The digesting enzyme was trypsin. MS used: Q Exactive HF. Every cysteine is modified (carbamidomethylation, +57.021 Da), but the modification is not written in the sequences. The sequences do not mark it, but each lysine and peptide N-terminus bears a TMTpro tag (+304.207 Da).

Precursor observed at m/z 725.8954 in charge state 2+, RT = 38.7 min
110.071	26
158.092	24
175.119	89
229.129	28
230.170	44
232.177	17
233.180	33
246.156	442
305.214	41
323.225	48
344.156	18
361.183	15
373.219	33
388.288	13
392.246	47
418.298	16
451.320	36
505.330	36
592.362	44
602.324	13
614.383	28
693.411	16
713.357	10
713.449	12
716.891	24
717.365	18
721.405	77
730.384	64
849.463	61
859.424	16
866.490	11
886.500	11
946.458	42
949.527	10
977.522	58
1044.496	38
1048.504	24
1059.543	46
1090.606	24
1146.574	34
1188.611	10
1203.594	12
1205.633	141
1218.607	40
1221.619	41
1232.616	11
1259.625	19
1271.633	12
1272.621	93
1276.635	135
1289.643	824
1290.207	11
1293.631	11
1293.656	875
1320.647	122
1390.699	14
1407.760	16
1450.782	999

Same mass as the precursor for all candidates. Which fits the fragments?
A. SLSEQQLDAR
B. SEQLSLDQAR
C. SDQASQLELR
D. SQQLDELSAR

SLSEQQLDAR, labeled A. b and y ions that find a matching peak: 16 for A, 7 for B, 4 for C and 5 for D.

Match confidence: near certain
Annotation:
- y1-NH3, 158.092
- y1, 175.119
- y2-NH3, 229.129
- y2, 246.156
- intact tag, 305.214
- y3-NH3, 344.156
- y3, 361.183
- b1, 392.246
- b2, 505.330
- b3, 592.362
- y5, 602.324
- a4, 693.411
- y6-NH3, 713.357
- precursor-H2O++, 716.891
- b4, 721.405
- y6, 730.384
- b5, 849.463
- y7, 859.424
- y8, 946.458
- a6, 949.527
- b6, 977.522
- y9, 1059.543
- b7, 1090.606
- b8-NH3, 1188.611
- b8, 1205.633
- precursor, 1450.782